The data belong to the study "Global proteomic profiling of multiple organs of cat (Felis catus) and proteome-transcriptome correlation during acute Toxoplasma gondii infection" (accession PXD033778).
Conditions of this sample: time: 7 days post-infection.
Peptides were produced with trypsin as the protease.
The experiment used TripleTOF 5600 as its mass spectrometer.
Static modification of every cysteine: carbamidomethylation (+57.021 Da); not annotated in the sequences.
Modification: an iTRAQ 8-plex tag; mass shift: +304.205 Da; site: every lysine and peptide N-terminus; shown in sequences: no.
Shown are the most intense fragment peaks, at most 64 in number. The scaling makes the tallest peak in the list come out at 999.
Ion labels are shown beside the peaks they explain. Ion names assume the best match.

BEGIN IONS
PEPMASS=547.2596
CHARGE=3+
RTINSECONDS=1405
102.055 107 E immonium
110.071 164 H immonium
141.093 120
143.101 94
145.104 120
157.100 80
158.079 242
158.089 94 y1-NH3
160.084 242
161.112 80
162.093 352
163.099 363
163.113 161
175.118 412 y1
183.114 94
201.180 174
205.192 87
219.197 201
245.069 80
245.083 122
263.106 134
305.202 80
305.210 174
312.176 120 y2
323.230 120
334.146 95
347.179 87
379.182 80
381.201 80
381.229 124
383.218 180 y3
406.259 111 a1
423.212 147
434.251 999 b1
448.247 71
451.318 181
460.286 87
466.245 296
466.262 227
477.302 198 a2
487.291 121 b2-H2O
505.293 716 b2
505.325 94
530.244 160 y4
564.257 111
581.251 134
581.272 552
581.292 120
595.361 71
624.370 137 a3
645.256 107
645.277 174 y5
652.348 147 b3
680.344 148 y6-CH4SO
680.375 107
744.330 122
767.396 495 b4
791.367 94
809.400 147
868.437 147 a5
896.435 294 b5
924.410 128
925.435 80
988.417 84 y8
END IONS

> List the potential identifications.
EAFDEVDM[Oxidation]AHR (very high)

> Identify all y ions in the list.
y1, y2, y3, y4, y5 and y8.